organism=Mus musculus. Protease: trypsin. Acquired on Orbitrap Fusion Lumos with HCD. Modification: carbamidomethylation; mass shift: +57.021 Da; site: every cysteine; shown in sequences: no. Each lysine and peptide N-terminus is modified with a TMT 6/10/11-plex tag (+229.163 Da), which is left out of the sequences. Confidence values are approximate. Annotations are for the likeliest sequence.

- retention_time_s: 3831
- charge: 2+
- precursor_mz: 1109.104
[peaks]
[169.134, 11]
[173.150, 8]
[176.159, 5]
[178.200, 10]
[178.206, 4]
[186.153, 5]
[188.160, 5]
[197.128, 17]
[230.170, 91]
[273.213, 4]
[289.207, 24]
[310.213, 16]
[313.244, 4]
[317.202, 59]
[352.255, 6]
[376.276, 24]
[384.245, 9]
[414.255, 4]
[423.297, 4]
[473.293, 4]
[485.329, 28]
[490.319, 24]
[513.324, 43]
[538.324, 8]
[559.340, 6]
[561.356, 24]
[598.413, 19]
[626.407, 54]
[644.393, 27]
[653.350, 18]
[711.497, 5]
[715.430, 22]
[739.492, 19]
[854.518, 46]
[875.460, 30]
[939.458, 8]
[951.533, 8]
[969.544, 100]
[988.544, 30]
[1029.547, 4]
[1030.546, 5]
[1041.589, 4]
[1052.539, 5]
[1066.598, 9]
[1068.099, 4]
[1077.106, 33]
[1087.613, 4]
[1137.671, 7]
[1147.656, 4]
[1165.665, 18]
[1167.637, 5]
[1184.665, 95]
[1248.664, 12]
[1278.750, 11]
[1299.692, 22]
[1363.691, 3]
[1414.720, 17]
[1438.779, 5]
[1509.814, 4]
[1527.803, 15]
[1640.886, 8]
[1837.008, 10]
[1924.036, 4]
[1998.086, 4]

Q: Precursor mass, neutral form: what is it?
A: M = (m/z − 1.00728) × 2 = 2216.193 Da.

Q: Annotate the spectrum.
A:
169.134 int PV-CO
197.128 int PV
230.170 tag ion
289.207 a1
310.213 int PVL
317.202 b1
376.276 y1
414.255 b2
423.297 int PVLL
473.293 y2-NH3
485.329 a3
490.319 y2
513.324 b3
538.324 int PVLLD
561.356 y3
598.413 a4
626.407 b4
644.393 y4-CH4SO
653.350 int PVLLDD
711.497 a5
715.430 y5-CH4SO
739.492 b5
854.518 b6
875.460 y6-CH4SO
939.458 y6
951.533 b7-H2O
969.544 b7
988.544 y7-CH4SO
1052.539 y7
1066.598 b8
1077.106 p-CH4SO^2
1087.613 y8-CH4SO
1137.671 a9
1147.656 b9-H2O
1165.665 b9
1184.665 y9-CH4SO
1248.664 y9
1278.750 b10
1299.692 y10-CH4SO
1363.691 y10
1414.720 y11-CH4SO
1438.779 b11
1509.814 b12
1527.803 y12-CH4SO
1640.886 y13-CH4SO
1837.008 y15-CH4SO

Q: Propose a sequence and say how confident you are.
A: SPVLLDDPVLCAM[Oxidation]ANK (secure)

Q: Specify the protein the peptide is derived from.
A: 3-alpha-hydroxysteroid dehydrogenase type 1 (Akr1c14, Q91WT7), residues 232 to 247.

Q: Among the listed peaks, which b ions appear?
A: b1, b2, b3, b4, b5, b6, b7, b8, b9, b10, b11 and b12.

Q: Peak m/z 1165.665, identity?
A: That peak, m/z 1165.665, is b9: the first 9 residues (SPVLLDDPV), charge 1+.